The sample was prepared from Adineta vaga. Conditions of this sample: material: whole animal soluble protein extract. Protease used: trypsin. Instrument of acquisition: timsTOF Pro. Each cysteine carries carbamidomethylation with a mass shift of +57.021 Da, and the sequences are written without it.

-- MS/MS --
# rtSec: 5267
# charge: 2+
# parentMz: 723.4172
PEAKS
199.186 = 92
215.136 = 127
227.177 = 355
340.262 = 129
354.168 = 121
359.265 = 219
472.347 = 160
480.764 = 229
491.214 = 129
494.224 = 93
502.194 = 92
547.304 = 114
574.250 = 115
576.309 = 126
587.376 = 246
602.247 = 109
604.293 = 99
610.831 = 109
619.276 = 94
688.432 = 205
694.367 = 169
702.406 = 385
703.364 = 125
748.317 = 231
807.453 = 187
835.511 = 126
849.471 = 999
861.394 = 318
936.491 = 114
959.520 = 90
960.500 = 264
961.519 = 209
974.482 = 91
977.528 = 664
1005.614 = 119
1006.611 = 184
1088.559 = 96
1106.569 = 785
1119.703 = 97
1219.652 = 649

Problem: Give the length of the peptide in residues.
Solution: 12 residues long.

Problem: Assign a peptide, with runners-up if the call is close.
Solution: LILEQFDDLLVK
Probability: 99%

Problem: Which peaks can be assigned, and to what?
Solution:
| m/z | ion |
|---|---|
| 359.265 | y3 |
| 472.347 | y4 |
| 587.376 | y5 |
| 702.406 | y6 |
| 849.471 | y7 |
| 977.528 | y8 |
| 1106.569 | y9 |
| 1219.652 | y10 |
| 227.177 | b2 |
| 340.262 | b3 |
| 974.482 | b8 |
| 959.520 | y8-H2O |
| 960.500 | y8-NH3 |
| 1088.559 | y9-H2O |
| 491.214 | FDDL internal |

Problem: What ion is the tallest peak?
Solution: That peak, m/z 849.471, is y7: the last 7 residues (FDDLLVK), charge 1+.